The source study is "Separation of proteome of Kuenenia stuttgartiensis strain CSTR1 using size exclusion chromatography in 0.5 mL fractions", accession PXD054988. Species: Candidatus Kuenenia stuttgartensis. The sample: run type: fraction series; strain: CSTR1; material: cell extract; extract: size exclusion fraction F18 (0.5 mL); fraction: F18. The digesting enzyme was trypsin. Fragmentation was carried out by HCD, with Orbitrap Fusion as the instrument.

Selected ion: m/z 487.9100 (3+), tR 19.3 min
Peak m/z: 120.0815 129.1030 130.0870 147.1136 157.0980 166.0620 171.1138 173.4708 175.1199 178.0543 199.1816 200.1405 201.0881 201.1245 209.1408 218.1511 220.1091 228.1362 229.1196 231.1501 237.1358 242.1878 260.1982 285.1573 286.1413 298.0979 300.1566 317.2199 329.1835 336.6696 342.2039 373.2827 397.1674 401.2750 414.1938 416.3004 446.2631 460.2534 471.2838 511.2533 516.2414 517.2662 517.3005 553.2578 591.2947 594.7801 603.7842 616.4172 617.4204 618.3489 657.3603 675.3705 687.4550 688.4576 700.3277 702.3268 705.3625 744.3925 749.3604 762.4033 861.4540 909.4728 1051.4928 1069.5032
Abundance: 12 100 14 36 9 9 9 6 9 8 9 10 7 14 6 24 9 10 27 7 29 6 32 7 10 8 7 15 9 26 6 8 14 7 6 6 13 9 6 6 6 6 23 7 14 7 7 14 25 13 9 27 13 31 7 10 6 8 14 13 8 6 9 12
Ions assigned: 147.1136 = y(1), 218.1511 = y(2), 317.2199 = y(3), 446.2631 = y(4), 517.3005 = y(5), 618.3489 = y(6), 675.3705 = y(7), 762.4033 = y(8), 909.4728 = y(9), 1069.5032 = y(10), 603.7842 = y(11)(2+), 157.0980 = b(2), 553.2578 = b(5), 700.3277 = b(6), 130.0870 = y(1)-NH3, 200.1405 = y(2)-H2O, 201.1245 = y(2)-NH3, 657.3603 = y(7)-H2O, 329.1835 = y(7)-H2O(2+), 744.3925 = y(8)-H2O, 1051.4928 = y(10)-H2O, 594.7801 = y(11)-H2O(2+), 129.1030 = a(2), 171.1138 = int VA, 201.0881 = int AE, 209.1408 = int VH-CO, 229.1196 = int EV, 237.1358 = int VH, 298.0979 = int HC[Carbamidomethyl], 300.1566 = int AEV, 397.1674 = int VHC[Carbamidomethyl], 120.0815 = Imm-F
Candidates, best first:
- GVVHC[Carbamidomethyl]FSGTAEVAK (near certain)
Modified residues: carbamidomethylation on C5
Precursor error: -0.0 ppm
Share of listed intensity explained: 59%
Bond coverage: 12 of 13
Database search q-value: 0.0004
Observed mass: 1460.708 Da
Order not fixed by the main ion series: G1-V2